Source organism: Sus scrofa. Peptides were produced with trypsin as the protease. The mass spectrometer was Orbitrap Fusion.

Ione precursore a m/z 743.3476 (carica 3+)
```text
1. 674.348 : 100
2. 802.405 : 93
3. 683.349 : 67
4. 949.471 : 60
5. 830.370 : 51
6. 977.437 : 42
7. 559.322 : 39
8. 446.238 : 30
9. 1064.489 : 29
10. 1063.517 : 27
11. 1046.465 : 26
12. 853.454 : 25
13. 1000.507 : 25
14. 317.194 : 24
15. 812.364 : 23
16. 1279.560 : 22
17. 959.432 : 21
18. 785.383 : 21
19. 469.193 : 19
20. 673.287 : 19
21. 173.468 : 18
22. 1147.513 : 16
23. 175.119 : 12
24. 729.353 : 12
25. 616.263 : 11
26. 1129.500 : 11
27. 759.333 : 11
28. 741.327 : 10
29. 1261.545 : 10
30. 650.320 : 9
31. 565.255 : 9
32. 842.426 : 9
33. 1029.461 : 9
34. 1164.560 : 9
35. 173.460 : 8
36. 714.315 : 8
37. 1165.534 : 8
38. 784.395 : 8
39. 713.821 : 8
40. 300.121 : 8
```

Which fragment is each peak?
m/z 175.119: y(1)+
m/z 317.194: y(3)+
m/z 446.238: y(4)+
m/z 559.322: y(5)+
m/z 674.348: y(6)+
m/z 802.405: y(7)+
m/z 949.471: y(8)+
m/z 1063.517: y(9)+
m/z 1164.560: y(10)+
m/z 759.333: b(6)+
m/z 830.370: b(7)+
m/z 977.437: b(8)+
m/z 1279.560: b(11)+
m/z 713.821: b(12)++
m/z 784.395: y(7)-H2O+
m/z 785.383: y(7)-NH3+
m/z 741.327: b(6)-H2O+
m/z 812.364: b(7)-H2O+
m/z 959.432: b(8)-H2O+
m/z 1046.465: b(9)-H2O+
m/z 1147.513: b(10)-H2O+
m/z 1261.545: b(11)-H2O+

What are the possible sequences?
ELYHSEAFSTNFQDLEAAR - 99%

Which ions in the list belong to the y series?
y1, y3, y4, y5, y6, y7, y8, y9 and y10.

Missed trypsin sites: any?
The peptide contains none.